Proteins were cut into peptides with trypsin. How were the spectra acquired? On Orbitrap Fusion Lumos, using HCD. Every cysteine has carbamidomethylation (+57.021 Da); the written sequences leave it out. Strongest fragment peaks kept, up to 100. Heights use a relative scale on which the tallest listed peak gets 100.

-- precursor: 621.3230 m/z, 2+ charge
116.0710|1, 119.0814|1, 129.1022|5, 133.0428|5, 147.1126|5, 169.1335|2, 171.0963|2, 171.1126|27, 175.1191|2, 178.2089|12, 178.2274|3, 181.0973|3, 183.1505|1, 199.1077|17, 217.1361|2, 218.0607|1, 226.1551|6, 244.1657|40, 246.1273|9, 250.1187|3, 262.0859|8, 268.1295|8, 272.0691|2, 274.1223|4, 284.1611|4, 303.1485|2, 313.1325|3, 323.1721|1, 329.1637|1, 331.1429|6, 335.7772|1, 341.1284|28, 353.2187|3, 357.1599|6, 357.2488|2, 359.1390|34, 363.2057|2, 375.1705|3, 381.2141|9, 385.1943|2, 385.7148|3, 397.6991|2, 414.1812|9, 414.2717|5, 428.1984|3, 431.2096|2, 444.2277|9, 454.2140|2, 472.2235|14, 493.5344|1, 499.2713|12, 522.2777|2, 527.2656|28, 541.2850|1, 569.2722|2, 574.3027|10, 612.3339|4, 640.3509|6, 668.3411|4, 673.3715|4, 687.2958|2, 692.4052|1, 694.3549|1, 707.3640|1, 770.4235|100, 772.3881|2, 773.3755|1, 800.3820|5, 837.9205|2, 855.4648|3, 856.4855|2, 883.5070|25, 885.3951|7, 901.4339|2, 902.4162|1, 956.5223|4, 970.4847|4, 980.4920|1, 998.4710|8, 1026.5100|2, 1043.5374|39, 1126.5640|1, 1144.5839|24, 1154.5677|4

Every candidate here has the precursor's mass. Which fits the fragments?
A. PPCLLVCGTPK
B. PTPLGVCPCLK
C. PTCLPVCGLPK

C. Ion matches (b and y): 4 for A, 5 for B and 19 for C.

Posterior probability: 0.99
Fragment assignments:
147.1126,y1 +K
244.1657,y2 +P
357.2488,y3 +L
414.2717,y4 +G
574.3027,y5 +C
673.3715,y6 +V
770.4235,y7 +P
385.7148,y7^2
883.5070,y8 +L
1043.5374,y9 +C
522.2777,y9^2
1144.5839,y10 +T
199.1077,b2 +PT
359.1390,b3 +C
472.2235,b4 +L
569.2722,b5 +P
668.3411,b6 +V
885.3951,b8 +CG
998.4710,b9 +L
129.1022,y1-H2O
226.1551,y2-H2O
1026.5100,y9-NH3
1126.5640,y10-H2O
181.0973,b2-H2O
341.1284,b3-H2O
454.2140,b4-H2O
171.1126,a2
331.1429,a3
444.2277,a4
640.3509,a6
970.4847,a9
218.0607,internal-CG
246.1273,internal-CL-CO
262.0859,internal-TC
274.1223,internal-CL
357.1599,internal-PVC
375.1705,internal-TCL
414.1812,internal-PVCG
428.1984,internal-CGLP
527.2656,internal-PVCGL
133.0428,C(cam) immonium